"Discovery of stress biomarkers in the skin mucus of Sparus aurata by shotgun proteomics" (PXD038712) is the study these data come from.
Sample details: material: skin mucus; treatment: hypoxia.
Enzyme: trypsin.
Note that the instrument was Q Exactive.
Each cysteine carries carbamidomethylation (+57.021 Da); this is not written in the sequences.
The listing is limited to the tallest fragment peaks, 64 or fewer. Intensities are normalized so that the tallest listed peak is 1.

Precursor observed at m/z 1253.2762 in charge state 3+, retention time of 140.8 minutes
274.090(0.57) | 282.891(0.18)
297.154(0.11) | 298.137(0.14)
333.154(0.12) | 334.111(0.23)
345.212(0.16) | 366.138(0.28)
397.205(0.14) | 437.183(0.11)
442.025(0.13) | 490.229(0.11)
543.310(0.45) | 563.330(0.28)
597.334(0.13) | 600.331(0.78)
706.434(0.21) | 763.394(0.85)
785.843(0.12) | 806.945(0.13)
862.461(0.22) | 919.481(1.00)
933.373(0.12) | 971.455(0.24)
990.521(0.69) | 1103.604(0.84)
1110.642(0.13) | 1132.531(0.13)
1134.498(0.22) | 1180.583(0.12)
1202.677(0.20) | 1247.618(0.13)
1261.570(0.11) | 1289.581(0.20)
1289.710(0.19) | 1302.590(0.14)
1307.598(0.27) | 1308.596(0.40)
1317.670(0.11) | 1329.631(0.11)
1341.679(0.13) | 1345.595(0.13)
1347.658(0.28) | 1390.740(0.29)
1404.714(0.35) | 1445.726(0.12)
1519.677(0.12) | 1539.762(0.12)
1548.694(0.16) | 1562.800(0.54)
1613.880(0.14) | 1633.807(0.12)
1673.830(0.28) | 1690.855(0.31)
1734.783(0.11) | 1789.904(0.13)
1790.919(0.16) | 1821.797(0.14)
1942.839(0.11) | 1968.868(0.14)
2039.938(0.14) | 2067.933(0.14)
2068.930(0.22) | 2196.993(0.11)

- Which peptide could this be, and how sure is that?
  EFGCEQSLLSRPDGSASFVQGDTSVLAGVYGPAEVK
Reliability: secure

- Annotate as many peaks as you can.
  int. PAE at 298.137 | int. PAEV at 397.205 | y5 at 543.310 | y6 at 600.331 | y7 at 763.394 | y8 at 862.461 | y9 at 919.481 | b8-H2O at 933.373 | y10 at 990.521 | y11 at 1103.604 | y12 at 1202.677 | b11-H2O at 1289.581 | y13 at 1289.710 | b11 at 1307.598 | b11 M+1 at 1308.596 | y27^2+ at 1347.658 | y14 at 1390.740 | b13 at 1519.677 | y16 at 1562.800 | y17-NH3 at 1673.830 | y17 at 1690.855 | b17 at 1821.797 | b18 at 1968.868 | a19 at 2039.938 | b19 at 2067.933 | b19 M+1 at 2068.930

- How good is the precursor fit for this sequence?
  The m/z calculates to 1253.2720, so the error is +3.4 ppm.

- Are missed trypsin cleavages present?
  There are none.

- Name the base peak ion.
  The m/z 919.481 peak is y9, meaning the last 9 residues (GVYGPAEVK), charge 1+.